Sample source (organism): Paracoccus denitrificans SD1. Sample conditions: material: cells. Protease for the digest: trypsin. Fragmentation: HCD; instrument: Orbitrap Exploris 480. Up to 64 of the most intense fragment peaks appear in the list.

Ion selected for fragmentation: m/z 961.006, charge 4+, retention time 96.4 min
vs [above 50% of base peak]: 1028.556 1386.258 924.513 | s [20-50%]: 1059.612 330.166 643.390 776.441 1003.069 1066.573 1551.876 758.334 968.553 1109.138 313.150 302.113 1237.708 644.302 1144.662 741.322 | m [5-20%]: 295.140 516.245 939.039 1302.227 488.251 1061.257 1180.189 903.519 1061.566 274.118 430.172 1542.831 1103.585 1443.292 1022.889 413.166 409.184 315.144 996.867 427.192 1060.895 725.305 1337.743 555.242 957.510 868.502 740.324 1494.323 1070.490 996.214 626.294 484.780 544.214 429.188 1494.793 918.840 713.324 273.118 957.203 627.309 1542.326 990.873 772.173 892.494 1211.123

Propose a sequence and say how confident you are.
TIDWQNPTNPAEDAAVLQAALRPTGNKPLDGIVAQR (prob. 99%)

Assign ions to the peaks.
y6 643.390, y9 968.553, y9++ 484.780, y17++ 903.519, y18++ 939.039, y19++ 1003.069, y20++ 1059.612, y21++ 1109.138, y22++ 1144.662, y23++ 1180.189, y24++ 1237.708, y25++ 1302.227, y26++ 1337.743, y27++ 1386.258, y27+++ 924.513, y28++ 1443.292, y29+++ 996.214, y30+++ 1028.556, y31+++ 1066.573, b3 330.166, b4 516.245, b5 644.302, b9 1070.490, b5-H2O 626.294, b6-H2O 740.324, b6-NH3 741.322, a4 488.251, int. TGN 273.118, int. DW-CO 274.118, int. NPT-H2O 295.140, int. DW 302.113, int. NPT 313.150, int. WQ 315.144, int. PAED 413.166, int. NPTN 427.192, int. WQN 429.188, int. DWQ 430.172, int. DWQN 544.214, int. PAEDAA 555.242

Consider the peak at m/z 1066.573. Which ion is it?
m/z 1066.573 = y31+++; the last 31 residues (NPTNPAEDAAVLQAALRPTGNKPLDGIVAQR), charge 3+.

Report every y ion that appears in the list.
y6, y9, y17, y18, y19, y20, y21, y22, y23, y24, y25, y26, y27, y28, y29, y30 and y31.

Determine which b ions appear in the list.
b3, b4, b5 and b9.